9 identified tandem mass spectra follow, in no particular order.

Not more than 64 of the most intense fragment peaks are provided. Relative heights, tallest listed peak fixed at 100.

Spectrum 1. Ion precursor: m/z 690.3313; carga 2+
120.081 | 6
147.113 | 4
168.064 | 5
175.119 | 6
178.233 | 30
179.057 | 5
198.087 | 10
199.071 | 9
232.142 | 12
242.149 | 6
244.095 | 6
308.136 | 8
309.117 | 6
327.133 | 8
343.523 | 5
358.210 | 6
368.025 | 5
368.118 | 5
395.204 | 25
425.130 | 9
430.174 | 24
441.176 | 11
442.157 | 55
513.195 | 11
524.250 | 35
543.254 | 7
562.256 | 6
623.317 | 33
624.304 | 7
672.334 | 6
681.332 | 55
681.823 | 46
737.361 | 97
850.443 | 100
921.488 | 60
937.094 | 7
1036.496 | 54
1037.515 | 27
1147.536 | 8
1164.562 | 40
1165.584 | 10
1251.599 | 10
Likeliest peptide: QSQDALNVEYGR
P(correct): 99%
Monoisotopic mass: 1378.6477 Da
Taxon: Trichoplusia ni
Neutral mass: 1378.648 Da
Peak identities: 175.119 = y1+ | 198.087 = b2-H2O+ | 199.071 = b2-NH3+ | 232.142 = y2+ | 244.095 = int. QD | 327.133 = b3-NH3+ | 395.204 = y3+ | 441.176 = b4-H2O+ | 442.157 = b4-NH3+ | 513.195 = b5-NH3+ | 524.250 = y4+ | 623.317 = y5+ | 681.332 = p-H2O++ | 681.823 = p-NH3++ | 737.361 = y6+ | 850.443 = y7+ | 921.488 = y8+ | 1036.496 = y9+ | 1147.536 = y10-NH3+ | 1164.562 = y10+ | 1251.599 = y11+

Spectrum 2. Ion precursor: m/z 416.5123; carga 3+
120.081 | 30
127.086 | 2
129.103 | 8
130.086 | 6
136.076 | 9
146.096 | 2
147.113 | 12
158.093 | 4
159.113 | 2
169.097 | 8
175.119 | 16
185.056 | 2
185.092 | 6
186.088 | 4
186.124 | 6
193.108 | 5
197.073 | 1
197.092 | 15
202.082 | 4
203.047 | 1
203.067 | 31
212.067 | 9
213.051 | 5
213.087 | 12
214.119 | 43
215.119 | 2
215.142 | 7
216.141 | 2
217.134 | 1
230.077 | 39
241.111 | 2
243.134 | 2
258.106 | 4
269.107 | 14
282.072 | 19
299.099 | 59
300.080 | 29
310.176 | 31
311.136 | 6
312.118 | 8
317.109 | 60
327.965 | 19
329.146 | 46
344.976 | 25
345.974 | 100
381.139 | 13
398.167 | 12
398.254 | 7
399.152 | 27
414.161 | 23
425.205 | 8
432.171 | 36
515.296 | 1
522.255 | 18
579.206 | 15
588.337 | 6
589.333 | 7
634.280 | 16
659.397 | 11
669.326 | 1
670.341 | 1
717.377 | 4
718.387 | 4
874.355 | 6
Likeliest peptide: HMYM(+15.99)FPDYK
P(correct): 99%
Monoisotopic mass: 1246.5151 Da
Neutral mass: 1246.515 Da
Peak identities: 120.081 = imm. F | 129.103 = y1-H2O+ | 130.086 = y1-NH3+ | 136.076 = imm. Y | 147.113 = y1+ | 241.111 = a2+ | 269.107 = b2+ | 310.176 = y2+ | 414.161 = b3-H2O+ | 425.205 = y3+ | 432.171 = b3+ | 522.255 = y4+ | 579.206 = b4+ | 669.326 = y5+ | 874.355 = b7-CH4SO+

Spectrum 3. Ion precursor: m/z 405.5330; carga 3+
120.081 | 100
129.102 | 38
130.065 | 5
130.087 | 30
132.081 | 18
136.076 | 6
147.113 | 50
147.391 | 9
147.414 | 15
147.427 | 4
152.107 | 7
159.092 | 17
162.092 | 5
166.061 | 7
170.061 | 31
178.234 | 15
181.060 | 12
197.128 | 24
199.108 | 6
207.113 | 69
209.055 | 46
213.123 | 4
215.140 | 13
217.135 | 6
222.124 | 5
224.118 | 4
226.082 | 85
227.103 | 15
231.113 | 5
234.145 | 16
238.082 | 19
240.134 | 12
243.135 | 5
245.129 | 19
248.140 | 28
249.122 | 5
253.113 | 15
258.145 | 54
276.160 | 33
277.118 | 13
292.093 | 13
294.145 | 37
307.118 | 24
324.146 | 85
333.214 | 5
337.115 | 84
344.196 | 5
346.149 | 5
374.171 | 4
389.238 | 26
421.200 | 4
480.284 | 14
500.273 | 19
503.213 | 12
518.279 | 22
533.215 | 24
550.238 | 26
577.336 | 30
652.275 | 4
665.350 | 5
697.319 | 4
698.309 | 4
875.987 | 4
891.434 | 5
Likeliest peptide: WHPEFEIEK
P(correct): 99%
Monoisotopic mass: 1213.5768 Da
Taxon: Trichoplusia ni
Neutral mass: 1213.577 Da
Peak identities: 120.081 = imm. F | 129.102 = y1-H2O+ | 130.087 = y1-NH3+ | 147.113 = y1+ | 159.092 = imm. W | 258.145 = y2-H2O+ | 276.160 = y2+ | 324.146 = b2+ | 374.171 = int. PEF | 389.238 = y3+ | 421.200 = b3+ | 500.273 = y4-H2O+ | 503.213 = int. PEFE | 518.279 = y4+ | 550.238 = b4+ | 665.350 = y5+ | 697.319 = b5+ | 891.434 = y7+

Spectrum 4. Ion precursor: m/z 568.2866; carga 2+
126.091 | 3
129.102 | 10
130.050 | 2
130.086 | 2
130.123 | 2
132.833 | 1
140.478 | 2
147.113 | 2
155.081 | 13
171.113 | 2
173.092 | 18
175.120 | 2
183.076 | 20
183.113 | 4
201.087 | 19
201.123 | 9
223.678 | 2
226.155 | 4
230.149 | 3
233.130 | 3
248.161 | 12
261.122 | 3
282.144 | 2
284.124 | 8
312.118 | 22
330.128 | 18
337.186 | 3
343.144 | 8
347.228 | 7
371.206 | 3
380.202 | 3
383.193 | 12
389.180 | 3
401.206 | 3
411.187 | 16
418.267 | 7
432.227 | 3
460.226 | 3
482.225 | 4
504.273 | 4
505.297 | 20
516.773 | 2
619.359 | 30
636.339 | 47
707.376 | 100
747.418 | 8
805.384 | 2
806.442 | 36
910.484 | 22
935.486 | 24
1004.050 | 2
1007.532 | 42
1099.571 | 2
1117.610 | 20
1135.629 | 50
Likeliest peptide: EAEVAMSAVTK
P(correct): 99%
Monoisotopic mass: 1134.5591 Da
Taxon: Trichoplusia ni
Neutral mass: 1134.559 Da
Peak identities: 129.102 = y1-H2O+ | 130.086 = y1-NH3+ | 147.113 = y1+ | 171.113 = int. VA | 173.092 = a2+ | 183.076 = b2-H2O+ | 183.113 = int. VT-H2O | 201.087 = b2+ | 201.123 = int. VT | 230.149 = y2-H2O+ | 248.161 = y2+ | 312.118 = b3-H2O+ | 330.128 = b3+ | 347.228 = y3+ | 411.187 = b4-H2O+ | 418.267 = y4+ | 482.225 = b5-H2O+ | 505.297 = y5+ | 636.339 = y6+ | 707.376 = y7+ | 806.442 = y8+ | 935.486 = y9+

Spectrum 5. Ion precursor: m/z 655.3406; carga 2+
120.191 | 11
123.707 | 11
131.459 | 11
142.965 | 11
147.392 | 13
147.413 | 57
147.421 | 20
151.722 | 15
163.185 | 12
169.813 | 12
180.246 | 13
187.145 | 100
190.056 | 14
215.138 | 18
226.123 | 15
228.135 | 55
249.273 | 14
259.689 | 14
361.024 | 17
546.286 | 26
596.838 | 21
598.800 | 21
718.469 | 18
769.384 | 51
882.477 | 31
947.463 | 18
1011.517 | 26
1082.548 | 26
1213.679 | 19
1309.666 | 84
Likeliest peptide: LNAELSSEYRK
P(correct): 99%
Monoisotopic mass: 1308.6674 Da
Taxon: Trichoplusia ni
Neutral mass: 1308.667 Da
Peak identities: 228.135 = b2+ | 598.800 = y10++ | 769.384 = y6+ | 882.477 = y7+ | 1011.517 = y8+ | 1082.548 = y9+

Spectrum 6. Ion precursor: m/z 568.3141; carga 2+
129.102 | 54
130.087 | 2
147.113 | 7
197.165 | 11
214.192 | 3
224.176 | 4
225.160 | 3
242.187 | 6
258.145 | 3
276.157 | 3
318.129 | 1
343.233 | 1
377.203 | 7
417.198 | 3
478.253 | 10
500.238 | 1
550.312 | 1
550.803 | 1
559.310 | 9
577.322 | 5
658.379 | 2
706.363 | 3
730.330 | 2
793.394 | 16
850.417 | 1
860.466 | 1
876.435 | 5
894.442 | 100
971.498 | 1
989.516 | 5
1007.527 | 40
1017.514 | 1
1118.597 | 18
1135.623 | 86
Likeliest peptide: KITSEVTTEK
P(correct): 99%
Monoisotopic mass: 1134.6132 Da
Taxon: Trichoplusia ni
Neutral mass: 1134.614 Da
Peak identities: 129.102 = y1-H2O+ | 130.087 = y1-NH3+ | 147.113 = y1+ | 214.192 = a2+ | 224.176 = b2-H2O+ | 225.160 = b2-NH3+ | 242.187 = b2+ | 258.145 = y2-H2O+ | 276.157 = y2+ | 318.129 = int. TSE | 343.233 = b3+ | 377.203 = y3+ | 417.198 = int. TSEV | 478.253 = y4+ | 559.310 = b5+ | 577.322 = y5+ | 658.379 = b6+ | 706.363 = y6+ | 793.394 = y7+ | 860.466 = b8+ | 876.435 = y8-H2O+ | 894.442 = y8+ | 971.498 = b9-H2O+ | 989.516 = b9+ | 1007.527 = y9+ | 1135.623 = p+

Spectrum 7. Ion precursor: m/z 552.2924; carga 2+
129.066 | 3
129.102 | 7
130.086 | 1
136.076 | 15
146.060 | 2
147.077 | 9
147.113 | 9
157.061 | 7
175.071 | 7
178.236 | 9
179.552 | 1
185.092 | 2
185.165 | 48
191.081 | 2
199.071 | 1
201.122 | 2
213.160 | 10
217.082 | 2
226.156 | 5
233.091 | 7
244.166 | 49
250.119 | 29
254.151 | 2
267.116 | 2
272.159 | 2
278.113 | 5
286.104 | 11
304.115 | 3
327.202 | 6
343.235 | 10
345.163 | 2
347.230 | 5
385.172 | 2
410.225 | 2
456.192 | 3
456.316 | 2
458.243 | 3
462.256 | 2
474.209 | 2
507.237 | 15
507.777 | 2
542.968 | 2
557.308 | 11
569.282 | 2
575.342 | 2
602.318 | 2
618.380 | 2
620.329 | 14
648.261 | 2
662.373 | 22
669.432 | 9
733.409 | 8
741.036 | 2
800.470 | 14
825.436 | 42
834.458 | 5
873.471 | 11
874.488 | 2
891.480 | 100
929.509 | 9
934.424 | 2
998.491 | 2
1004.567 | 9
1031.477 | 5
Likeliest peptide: SSEMNVLVPK
P(correct): 99%
Monoisotopic mass: 1102.5692 Da
Neutral mass: 1102.570 Da
Peak identities: 129.102 = y1-H2O+ | 130.086 = y1-NH3+ | 147.077 = a2+ | 147.113 = y1+ | 157.061 = b2-H2O+ | 175.071 = b2+ | 226.156 = y2-H2O+ | 244.166 = y2+ | 286.104 = b3-H2O+ | 304.115 = b3+ | 327.202 = int. NVL | 343.235 = y3+ | 456.316 = y4+ | 458.243 = int. MNVL | 648.261 = b6+ | 669.432 = y6+ | 800.470 = y7+ | 929.509 = y8+

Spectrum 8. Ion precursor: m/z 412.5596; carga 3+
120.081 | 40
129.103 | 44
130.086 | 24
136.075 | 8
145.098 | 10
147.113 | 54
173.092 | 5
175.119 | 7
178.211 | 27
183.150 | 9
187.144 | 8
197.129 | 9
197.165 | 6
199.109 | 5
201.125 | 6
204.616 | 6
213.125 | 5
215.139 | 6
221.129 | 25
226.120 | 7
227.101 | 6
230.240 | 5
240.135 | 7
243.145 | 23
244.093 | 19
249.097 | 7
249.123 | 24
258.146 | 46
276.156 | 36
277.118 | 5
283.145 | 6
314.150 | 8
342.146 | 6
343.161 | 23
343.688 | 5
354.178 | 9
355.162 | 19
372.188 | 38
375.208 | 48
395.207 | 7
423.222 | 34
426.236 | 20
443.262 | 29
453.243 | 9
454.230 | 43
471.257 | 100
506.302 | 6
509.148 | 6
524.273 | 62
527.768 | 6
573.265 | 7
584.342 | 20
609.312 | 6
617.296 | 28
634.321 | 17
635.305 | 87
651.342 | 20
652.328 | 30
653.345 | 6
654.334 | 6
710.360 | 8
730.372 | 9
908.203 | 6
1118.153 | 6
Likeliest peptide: KNEVLQTFEK
P(correct): 99%
Monoisotopic mass: 1234.6558 Da
Taxon: Trichoplusia ni
Neutral mass: 1234.657 Da
Peak identities: 120.081 = imm. F | 129.103 = y1-H2O+ | 130.086 = y1-NH3+ | 147.113 = y1+ | 221.129 = int. TF-CO | 226.120 = b2-NH3+ | 243.145 = b2+ | 244.093 = int. NE | 249.123 = int. TF | 258.146 = y2-H2O+ | 276.156 = y2+ | 277.118 = int. FE | 343.161 = int. NEV | 354.178 = b3-H2O+ | 355.162 = b3-NH3+ | 372.188 = b3+ | 423.222 = y3+ | 443.262 = a4+ | 453.243 = b4-H2O+ | 454.230 = b4-NH3+ | 471.257 = b4+ | 524.273 = y4+ | 584.342 = b5+ | 634.321 = y5-H2O+ | 635.305 = y5-NH3+ | 652.328 = y5+

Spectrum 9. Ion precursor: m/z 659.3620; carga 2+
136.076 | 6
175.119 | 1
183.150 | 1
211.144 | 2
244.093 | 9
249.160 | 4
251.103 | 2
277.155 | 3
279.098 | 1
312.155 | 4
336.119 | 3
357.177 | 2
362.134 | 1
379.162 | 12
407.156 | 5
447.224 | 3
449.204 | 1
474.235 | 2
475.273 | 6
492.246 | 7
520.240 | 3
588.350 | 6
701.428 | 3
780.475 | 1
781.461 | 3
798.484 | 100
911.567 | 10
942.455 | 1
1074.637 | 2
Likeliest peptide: AGDYLPLLGTAAR
P(correct): 99%
Monoisotopic mass: 1316.7089 Da
Taxon: Trichoplusia ni
Neutral mass: 1316.709 Da
Peak identities: 136.076 = imm. Y | 175.119 = y1+ | 183.150 = int. LP-CO | 211.144 = int. LP | 244.093 = b3+ | 249.160 = int. YL-CO | 251.103 = int. DY-CO | 277.155 = int. YL | 279.098 = int. DY | 336.119 = int. GDY | 379.162 = a4+ | 407.156 = b4+ | 449.204 = int. GDYL | 492.246 = a5+ | 520.240 = b5+ | 588.350 = y6+ | 701.428 = y7+ | 780.475 = y8-H2O+ | 781.461 = y8-NH3+ | 798.484 = y8+ | 911.567 = y9+ | 1074.637 = y10+

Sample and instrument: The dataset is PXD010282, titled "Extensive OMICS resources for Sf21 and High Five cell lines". Organisms in this study: Spodoptera frugiperda and Trichoplusia ni. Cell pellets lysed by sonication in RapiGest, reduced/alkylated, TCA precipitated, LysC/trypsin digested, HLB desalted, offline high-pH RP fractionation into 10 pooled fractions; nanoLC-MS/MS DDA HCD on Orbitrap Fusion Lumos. Digestion of the proteins employed trypsin. Peaks come from MaxQuant's processed lists, in which most multiply charged fragments are given as 1+.